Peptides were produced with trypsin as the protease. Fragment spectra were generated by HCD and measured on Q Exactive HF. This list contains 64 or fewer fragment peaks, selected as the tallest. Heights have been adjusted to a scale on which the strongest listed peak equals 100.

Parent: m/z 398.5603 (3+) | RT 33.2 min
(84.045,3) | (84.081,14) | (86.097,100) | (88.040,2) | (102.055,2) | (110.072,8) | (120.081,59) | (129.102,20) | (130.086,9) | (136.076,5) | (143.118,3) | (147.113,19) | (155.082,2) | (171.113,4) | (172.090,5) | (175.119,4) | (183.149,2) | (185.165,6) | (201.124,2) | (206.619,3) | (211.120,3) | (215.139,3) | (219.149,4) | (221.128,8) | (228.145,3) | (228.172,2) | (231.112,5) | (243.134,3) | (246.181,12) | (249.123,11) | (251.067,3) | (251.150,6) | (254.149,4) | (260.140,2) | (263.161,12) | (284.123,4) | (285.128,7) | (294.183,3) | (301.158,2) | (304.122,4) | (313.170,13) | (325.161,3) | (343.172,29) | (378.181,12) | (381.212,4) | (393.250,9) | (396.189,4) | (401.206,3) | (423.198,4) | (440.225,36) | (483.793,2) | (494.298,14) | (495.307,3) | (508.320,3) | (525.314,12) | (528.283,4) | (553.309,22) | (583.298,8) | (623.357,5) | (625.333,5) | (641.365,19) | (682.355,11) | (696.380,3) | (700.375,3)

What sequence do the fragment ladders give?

Precursor: m/z 398.5603; charge: 3+; neutral mass: 1192.659 Da.

The y series goes from the C-terminus, and its starting value is water plus a proton (19.018):
y1 147.113: +128.095 = K
y2 246.181: +99.068 = V
y3 393.250: +147.069 = F
y4 494.298: +101.048 = T
y5 641.365: +147.067 = F
Between the last y ion and the whole peptide (MH+): 552.30 = a gap of unknown composition

Starting from a proton (1.007), the b series reads from the N-terminus:
b2 228.145: +227.138 = a gap, perhaps A + R, or L/I + N, or Q + V
b3 343.172: +115.027 = D
b4 440.225: +97.053 = P
b5 553.309: +113.084 = L/I
b6 700.375: +147.066 = F

Together the steps give <gap 227.138>DPLFTFVK, with each open stretch written as its mass. I and L are not distinguished.

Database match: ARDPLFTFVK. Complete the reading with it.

227.138 = AR (calculated 227.138)
Its calculated mass is 1192.660 Da, and the precursor gives 1192.659.

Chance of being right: 99%
Peak annotations: y1 +K at 147.113; y2 +V at 246.181; y3 +F at 393.250; y4 +T at 494.298; y5 +F at 641.365; b2 +AR at 228.145; b3 +D at 343.172; b3++ at 172.090; b4 +P at 440.225; b5 +L at 553.309; b6 +F at 700.375; y1-H2O at 129.102; y1-NH3 at 130.086; y2-H2O at 228.172; y5-H2O at 623.357; b2-NH3 at 211.120; b3-H2O at 325.161; b4-NH3 at 423.198; a5 at 525.314; int FT-CO at 221.128; int FT-H2O at 231.112; int FT at 249.123; int FTF-H2O at 378.181; int FTF at 396.189; Imm-K-NH3 at 84.081; Imm-L/I at 86.097; Imm-D at 88.040; Imm-F at 120.081